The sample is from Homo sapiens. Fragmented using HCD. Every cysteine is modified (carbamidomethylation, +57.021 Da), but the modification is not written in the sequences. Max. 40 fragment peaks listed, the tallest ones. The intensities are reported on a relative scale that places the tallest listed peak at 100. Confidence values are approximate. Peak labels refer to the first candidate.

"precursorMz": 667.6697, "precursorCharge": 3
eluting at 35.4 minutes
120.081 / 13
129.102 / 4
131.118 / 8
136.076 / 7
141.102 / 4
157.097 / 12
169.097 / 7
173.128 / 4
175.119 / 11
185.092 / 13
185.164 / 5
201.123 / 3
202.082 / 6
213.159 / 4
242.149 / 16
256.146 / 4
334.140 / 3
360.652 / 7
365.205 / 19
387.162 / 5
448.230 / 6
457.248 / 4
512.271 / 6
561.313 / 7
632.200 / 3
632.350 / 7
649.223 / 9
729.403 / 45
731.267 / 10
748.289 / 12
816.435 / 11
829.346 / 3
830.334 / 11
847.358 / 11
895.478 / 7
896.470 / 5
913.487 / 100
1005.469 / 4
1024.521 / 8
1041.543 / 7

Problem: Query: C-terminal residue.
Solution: Arginine (R)

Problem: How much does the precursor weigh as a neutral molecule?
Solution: Mass (neutral) 1999.987 Da, computed as (m/z − 1.00728) × 3.

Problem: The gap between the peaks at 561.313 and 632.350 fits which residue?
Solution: gap=71.037; residue=alanine (A); residue mass=71.037

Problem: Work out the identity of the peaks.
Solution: 141.102: int PA-CO, 157.097: int PS-CO, 169.097: int PA, 173.128: int LS-CO, 175.119: y1, 185.092: int PS, 185.164: int VL-CO, 201.123: int LS, 202.082: b2, 213.159: int VL, 242.149: int LQ, 365.205: y6++, 387.162: b4, 448.230: y3, 457.248: y8++, 512.271: y9-H2O++, 561.313: y4, 632.200: b6-NH3, 632.350: y5, 649.223: b6, 729.403: y6, 731.267: b7-NH3, 748.289: b7, 816.435: y7, 829.346: b8-H2O, 830.334: b8-NH3, 847.358: b8, 895.478: y8-H2O, 913.487: y8, 1024.521: y9-NH3, 1041.543: y9

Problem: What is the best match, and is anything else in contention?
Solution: NSNAM[+15.9949]DVVLQPSPALSWR
Conf.: 99%
Not ruled out: none

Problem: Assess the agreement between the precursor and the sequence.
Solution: m/z calculated: 667.6668. Resulting error: +4.3 ppm.

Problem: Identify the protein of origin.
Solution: Lysosomal alpha-glucosidase (GAA, P10253), residues 314 to 331.

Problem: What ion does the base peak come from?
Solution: m/z 913.487 is identified as y8, representing the last 8 residues (PSPALSWR), charge 1+.

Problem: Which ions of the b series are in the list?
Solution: b2, b4, b6, b7 and b8.